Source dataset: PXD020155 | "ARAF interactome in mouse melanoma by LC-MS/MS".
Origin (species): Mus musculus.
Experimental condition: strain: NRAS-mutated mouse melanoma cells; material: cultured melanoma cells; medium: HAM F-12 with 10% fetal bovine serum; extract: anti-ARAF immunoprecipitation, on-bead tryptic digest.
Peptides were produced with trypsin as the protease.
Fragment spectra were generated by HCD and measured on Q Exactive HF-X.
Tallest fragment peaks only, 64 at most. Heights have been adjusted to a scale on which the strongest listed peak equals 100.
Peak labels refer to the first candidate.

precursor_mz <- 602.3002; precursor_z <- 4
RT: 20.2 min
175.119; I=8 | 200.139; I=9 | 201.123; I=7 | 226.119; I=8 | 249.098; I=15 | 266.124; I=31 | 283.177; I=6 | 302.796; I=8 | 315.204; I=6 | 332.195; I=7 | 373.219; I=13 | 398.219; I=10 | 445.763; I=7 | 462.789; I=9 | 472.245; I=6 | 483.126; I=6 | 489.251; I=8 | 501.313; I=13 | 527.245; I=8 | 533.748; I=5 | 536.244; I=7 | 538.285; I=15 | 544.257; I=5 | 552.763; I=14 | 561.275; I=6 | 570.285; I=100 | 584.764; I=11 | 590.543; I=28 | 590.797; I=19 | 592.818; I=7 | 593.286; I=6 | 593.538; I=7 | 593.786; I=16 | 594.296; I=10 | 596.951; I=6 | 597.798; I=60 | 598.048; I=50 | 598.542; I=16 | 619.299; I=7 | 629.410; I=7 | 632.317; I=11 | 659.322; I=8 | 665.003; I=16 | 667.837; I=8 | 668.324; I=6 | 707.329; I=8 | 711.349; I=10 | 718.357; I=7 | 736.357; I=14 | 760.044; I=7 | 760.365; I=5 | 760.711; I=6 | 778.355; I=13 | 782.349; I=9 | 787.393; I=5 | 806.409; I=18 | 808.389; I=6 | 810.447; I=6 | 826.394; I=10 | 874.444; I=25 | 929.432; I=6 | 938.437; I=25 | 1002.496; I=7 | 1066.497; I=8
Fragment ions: 570.285 (y20^4), 597.798 (precursor-H2O^4), 598.048 (precursor-NH3^4), 736.357 (y19^3), 373.219 (y3), 501.313 (y4), 632.317 (y10^2), 711.349 (y12^2), 175.119 (y1), 667.837 (y11^2), 659.322 (y11-NH3^2), 629.410 (y5), 445.763 (y7^2), 760.044 (y20^3), 315.204 (y5^2)
Proposed sequence: QASQTRGQQSAEEDNFKKPTR
Certainty: 99%
Monoisotopic mass: 2405.1684 Da
Mass error: +1.4 ppm
Explained intensity: 39%
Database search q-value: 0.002
Protein match: Mortality factor 4-like protein 2 (Morf4l2, Q9R0Q4)
Residues: 6-26
Measured neutral mass: 2405.172 Da